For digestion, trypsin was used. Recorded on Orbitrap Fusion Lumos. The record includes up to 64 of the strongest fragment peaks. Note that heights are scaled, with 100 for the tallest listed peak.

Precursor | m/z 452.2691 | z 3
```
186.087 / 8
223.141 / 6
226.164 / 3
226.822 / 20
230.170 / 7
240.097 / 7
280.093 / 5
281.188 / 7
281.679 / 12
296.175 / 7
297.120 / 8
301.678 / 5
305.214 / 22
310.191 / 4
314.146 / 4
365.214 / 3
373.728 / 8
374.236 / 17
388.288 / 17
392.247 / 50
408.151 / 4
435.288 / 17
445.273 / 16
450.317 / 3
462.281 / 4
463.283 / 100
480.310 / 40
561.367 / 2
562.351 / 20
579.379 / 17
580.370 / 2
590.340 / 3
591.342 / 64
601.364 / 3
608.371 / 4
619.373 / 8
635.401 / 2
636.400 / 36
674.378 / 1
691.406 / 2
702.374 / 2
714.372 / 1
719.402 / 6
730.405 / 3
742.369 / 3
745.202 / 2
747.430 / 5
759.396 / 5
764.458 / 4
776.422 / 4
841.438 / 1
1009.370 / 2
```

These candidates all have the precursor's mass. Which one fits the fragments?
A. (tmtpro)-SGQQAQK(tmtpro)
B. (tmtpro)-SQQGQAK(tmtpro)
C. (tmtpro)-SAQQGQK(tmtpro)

Option C, (tmtpro)-SAQQGQK(tmtpro).

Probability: 0.99
Explained peaks:
| m/z | ion |
|---|---|
| 186.087 | internal QG |
| 226.164 | y1++ |
| 281.679 | y2-NH3++ |
| 305.214 | intact tag |
| 310.191 | y3-NH3++ |
| 314.146 | internal QQG |
| 392.247 | b1+ |
| 435.288 | a2+ |
| 445.273 | b2-H2O+ |
| 463.283 | b2+ |
| 561.367 | y2-H2O+ |
| 562.351 | y2-NH3+ |
| 579.379 | y2+ |
| 591.342 | b3+ |
| 619.373 | y3-NH3+ |
| 636.400 | y3+ |
| 691.406 | a4+ |
| 702.374 | b4-NH3+ |
| 719.402 | b4+ |
| 747.430 | y4-NH3+ |
| 759.396 | b5-NH3+ |
| 764.458 | y4+ |
| 776.422 | b5+ |